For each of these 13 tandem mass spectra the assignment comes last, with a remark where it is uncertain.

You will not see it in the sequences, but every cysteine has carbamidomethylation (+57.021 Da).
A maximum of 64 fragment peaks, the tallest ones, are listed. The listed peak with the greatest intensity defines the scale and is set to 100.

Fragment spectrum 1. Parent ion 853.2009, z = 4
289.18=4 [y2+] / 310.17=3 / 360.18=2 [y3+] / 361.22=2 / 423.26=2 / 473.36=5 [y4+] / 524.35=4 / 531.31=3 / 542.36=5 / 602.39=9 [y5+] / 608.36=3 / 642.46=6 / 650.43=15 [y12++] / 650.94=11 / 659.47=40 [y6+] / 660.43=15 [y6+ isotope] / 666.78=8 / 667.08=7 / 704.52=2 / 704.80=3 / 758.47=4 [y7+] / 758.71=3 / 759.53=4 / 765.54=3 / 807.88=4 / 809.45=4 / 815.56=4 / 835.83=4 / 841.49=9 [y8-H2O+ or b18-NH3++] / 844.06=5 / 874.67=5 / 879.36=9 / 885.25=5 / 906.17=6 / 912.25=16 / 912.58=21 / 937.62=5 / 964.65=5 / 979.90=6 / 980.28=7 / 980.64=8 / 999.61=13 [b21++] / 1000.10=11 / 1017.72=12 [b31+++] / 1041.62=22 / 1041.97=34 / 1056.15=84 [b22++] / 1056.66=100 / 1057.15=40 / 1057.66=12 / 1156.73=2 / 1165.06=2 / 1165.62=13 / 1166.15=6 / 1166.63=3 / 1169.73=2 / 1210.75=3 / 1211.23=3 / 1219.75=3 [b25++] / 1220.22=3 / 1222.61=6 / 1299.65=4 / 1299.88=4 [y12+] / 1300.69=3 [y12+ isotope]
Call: GRGQSGGAGEFSAAPVIREVAIPETITVGELANR
Chance of being right: 90%
Formula: C146H241N45O49; Precursor error: -0.1 ppm; Bonds covered: 9 of 33; Organism: Acidithiobacillus caldus

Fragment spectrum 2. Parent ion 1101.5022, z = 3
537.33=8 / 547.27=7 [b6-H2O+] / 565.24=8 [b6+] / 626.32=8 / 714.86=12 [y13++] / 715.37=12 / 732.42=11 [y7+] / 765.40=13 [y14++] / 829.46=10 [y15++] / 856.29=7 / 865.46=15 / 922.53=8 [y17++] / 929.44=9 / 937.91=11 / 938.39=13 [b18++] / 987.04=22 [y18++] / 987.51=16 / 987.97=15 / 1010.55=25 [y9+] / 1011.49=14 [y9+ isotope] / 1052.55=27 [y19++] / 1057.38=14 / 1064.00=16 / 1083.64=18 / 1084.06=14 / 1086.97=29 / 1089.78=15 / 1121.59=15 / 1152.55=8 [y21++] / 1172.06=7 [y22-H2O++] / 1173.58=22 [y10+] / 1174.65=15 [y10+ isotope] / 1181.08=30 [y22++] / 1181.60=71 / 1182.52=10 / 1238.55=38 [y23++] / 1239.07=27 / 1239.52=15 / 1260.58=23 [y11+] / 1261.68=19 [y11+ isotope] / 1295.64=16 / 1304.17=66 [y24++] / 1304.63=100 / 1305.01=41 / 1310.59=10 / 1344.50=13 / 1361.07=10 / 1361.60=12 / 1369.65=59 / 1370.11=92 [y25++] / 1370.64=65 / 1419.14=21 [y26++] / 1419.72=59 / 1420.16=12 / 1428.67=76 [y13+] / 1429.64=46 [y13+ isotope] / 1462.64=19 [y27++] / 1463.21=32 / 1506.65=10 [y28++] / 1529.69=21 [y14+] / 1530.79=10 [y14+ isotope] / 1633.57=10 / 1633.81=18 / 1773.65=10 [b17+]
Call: SGFSSVMMDGSLMEDAKTPASYDYNVTVTAK
Chance of being right: 99%
Formula: C141H220N34O51S3; Precursor error: +0.6 ppm; Bonds covered: 18 of 30; Organism: Acidithiobacillus caldus

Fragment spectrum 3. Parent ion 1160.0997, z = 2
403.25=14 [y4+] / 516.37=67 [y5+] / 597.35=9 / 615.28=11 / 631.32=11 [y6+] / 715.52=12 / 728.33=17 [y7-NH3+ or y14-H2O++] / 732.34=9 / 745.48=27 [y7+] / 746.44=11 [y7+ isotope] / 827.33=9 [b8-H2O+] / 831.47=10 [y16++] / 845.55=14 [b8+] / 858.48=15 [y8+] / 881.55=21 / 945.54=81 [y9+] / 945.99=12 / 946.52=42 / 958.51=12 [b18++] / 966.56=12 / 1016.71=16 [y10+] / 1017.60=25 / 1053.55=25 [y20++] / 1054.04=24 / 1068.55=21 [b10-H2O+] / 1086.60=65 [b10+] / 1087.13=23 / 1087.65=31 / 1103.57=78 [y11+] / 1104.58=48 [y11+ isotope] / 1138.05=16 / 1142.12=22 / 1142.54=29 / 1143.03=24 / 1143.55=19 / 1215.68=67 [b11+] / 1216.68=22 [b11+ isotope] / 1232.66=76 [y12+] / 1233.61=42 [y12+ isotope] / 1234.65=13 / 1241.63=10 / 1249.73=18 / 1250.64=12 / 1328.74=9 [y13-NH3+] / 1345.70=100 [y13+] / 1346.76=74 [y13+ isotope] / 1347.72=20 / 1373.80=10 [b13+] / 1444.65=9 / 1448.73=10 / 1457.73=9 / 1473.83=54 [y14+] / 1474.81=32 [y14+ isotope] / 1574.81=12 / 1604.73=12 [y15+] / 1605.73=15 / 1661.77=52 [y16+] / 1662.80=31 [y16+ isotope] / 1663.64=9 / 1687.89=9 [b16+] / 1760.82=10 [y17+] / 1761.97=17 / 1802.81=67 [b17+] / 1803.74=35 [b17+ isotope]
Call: VISEEVGMKLESASLNDLGQAK selected as M+1
Chance of being right: 90%
Formula: C98H168N26O36S; Bonds covered: 15 of 21

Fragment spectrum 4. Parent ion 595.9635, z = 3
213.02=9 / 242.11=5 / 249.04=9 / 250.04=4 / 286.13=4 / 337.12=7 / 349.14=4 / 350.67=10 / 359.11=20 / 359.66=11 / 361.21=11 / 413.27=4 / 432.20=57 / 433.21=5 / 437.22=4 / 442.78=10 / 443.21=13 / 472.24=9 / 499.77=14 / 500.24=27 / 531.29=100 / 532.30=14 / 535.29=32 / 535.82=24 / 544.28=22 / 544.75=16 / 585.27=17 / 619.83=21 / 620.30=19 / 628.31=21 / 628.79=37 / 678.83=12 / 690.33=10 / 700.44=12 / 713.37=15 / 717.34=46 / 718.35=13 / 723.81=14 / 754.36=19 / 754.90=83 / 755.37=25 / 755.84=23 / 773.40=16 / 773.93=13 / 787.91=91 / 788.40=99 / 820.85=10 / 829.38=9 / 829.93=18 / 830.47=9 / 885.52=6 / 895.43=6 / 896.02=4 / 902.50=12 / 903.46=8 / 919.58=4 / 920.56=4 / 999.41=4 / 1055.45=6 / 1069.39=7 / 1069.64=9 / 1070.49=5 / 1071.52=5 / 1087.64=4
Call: unidentified

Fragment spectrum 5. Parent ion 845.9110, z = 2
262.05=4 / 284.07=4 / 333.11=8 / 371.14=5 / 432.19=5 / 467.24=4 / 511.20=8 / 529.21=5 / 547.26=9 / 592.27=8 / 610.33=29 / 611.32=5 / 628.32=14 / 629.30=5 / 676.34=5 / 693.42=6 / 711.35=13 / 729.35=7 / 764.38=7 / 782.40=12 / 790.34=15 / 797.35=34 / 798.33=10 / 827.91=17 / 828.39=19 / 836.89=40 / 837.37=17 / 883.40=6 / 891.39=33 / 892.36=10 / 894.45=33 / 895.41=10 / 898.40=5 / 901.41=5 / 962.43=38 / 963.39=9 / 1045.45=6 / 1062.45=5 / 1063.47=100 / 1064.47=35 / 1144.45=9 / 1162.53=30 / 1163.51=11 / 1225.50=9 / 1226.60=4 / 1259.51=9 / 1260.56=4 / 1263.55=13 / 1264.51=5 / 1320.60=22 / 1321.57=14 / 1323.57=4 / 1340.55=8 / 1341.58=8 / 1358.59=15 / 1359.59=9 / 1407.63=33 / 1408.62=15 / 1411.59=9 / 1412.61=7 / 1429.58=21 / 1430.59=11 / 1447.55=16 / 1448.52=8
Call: no peptide assigned

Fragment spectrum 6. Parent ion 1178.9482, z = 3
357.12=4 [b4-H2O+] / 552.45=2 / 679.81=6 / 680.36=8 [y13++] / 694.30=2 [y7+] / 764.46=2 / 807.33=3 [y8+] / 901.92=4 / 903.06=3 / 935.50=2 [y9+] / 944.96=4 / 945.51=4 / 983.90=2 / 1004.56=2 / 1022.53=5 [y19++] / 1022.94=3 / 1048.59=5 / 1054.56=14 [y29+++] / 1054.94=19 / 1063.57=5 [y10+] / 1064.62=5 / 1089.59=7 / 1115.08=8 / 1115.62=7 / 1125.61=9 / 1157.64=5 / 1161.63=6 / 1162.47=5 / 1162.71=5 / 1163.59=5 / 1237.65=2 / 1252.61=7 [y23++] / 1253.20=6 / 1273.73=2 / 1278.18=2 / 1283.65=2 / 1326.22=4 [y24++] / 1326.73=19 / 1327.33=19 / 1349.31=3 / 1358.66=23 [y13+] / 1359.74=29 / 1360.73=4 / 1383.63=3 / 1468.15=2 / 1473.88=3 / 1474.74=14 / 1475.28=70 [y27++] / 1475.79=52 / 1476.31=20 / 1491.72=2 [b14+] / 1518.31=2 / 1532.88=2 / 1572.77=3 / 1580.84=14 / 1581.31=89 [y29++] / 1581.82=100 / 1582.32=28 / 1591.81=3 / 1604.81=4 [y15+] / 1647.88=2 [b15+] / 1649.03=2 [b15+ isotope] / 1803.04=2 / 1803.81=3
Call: GSTEPDPSIFYLAIRPADFVPVVQQLSAAGFNK
Chance of being right: 90%
Formula: C163H248N40O48; Precursor error: +0.9 ppm; Bonds covered: 12 of 32

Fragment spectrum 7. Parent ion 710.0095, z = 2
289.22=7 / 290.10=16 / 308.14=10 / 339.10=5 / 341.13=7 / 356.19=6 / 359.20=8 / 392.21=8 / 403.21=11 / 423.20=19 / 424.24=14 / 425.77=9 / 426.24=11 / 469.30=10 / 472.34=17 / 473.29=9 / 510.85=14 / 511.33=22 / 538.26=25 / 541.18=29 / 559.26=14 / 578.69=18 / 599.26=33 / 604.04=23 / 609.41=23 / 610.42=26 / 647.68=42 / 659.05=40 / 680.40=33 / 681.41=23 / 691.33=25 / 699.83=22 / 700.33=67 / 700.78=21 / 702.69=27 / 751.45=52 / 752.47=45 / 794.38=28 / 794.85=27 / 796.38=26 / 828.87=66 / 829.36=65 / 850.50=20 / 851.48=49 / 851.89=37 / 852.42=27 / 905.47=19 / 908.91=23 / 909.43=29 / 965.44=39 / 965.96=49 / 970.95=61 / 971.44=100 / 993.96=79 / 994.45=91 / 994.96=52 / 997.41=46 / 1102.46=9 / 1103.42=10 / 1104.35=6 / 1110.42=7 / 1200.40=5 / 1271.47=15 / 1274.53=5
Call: none found

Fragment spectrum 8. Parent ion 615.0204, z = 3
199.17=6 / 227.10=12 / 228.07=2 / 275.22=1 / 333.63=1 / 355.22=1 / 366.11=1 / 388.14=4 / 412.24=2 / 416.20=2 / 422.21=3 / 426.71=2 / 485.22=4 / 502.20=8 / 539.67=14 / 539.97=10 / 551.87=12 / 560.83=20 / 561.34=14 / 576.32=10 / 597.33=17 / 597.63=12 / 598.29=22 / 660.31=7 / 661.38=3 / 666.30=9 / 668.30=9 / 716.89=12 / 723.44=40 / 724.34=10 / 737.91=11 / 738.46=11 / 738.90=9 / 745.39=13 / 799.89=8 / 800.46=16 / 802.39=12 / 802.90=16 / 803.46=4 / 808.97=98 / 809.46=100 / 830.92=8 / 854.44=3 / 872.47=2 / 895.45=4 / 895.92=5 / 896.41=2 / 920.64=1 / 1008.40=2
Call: unknown

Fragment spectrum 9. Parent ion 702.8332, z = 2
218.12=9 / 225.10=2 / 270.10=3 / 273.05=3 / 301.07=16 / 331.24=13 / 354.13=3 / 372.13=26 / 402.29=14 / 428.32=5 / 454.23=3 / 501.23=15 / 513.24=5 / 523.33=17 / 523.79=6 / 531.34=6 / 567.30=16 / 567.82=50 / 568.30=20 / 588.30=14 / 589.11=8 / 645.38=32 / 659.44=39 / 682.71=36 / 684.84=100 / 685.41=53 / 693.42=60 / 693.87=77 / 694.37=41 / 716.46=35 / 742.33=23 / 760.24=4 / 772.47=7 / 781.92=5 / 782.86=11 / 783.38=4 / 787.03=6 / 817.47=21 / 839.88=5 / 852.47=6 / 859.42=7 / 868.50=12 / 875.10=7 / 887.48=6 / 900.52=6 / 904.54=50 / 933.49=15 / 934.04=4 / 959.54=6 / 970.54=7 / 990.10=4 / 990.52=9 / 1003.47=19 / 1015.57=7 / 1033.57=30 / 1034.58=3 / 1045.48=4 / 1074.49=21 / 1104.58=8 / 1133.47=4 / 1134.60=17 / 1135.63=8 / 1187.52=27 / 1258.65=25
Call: unknown

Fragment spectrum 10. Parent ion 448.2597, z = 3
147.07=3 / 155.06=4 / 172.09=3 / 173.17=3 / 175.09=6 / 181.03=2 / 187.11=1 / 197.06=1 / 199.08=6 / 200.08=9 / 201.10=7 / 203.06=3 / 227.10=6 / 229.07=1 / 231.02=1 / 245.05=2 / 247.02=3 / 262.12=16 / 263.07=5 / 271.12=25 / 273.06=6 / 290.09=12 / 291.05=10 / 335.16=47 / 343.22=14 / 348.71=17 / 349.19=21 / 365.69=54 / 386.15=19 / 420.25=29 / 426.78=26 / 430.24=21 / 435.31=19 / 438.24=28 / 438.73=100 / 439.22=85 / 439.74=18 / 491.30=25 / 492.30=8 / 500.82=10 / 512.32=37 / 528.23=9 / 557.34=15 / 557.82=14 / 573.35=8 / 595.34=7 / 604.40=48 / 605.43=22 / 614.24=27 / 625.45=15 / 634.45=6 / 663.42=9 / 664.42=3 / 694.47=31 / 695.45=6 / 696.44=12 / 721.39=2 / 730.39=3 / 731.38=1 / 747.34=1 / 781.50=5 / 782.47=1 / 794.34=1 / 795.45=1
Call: not identified

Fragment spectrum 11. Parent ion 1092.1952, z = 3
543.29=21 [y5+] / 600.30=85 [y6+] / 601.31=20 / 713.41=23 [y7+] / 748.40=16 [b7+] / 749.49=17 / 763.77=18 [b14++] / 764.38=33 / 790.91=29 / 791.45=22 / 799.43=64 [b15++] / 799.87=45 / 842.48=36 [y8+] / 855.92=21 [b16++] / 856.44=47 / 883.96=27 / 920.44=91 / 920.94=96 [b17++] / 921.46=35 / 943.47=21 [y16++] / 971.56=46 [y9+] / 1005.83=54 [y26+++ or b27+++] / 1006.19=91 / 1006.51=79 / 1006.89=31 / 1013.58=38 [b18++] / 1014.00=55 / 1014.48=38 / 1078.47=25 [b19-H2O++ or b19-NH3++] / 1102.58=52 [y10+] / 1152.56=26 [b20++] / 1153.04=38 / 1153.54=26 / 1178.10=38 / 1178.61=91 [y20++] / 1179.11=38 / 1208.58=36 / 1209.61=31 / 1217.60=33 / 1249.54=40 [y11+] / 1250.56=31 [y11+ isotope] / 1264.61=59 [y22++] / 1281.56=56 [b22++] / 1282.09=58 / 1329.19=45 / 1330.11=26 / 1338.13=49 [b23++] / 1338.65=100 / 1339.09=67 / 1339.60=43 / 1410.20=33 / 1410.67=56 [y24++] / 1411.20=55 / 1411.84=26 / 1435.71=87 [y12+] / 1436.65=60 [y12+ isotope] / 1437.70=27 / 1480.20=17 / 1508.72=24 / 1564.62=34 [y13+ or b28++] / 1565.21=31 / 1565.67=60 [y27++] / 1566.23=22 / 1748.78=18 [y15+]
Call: SGDPVYEGDVRTLHALEWFMEELGPEGIK
Chance of being right: 99%
Formula: C147H220N36O47S; Precursor error: -0.4 ppm; Bonds covered: 16 of 28

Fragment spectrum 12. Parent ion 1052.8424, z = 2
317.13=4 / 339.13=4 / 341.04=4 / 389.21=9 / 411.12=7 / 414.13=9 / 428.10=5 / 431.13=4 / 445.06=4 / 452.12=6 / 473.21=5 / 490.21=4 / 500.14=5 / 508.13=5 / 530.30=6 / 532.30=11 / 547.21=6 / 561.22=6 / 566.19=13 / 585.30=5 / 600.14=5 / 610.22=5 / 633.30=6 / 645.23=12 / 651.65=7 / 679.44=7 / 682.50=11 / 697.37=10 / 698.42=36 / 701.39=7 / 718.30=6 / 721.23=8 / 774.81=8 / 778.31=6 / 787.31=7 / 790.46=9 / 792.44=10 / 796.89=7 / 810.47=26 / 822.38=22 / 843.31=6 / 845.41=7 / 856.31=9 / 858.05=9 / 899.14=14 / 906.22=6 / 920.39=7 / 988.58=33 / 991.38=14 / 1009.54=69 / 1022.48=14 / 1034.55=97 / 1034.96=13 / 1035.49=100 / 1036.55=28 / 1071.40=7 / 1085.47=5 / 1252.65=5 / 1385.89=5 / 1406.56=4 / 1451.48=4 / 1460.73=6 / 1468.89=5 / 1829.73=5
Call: unidentified

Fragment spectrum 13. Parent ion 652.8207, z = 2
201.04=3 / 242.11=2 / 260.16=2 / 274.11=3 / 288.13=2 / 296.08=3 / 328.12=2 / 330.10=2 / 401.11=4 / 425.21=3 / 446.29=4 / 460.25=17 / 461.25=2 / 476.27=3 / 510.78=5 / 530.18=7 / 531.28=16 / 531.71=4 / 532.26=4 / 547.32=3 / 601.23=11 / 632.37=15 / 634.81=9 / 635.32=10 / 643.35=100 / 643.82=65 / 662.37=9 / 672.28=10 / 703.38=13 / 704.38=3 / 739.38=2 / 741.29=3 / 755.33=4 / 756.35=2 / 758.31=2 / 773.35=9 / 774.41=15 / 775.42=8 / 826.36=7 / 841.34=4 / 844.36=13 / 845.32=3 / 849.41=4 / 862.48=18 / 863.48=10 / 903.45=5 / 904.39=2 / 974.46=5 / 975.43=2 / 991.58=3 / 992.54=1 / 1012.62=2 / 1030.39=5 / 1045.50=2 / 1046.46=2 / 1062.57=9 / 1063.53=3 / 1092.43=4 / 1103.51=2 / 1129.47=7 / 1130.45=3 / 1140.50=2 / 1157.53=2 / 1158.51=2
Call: not identified

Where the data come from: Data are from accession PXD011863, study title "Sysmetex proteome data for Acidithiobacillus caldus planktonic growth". The sample is from Acidithiobacillus caldus. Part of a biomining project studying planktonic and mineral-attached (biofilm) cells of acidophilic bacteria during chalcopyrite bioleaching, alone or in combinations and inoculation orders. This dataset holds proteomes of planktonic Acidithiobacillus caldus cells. Digestion protease: trypsin. Mass spectrometer: LTQ Orbitrap Elite. Expect fragment mass errors of up to 0.5 m/z.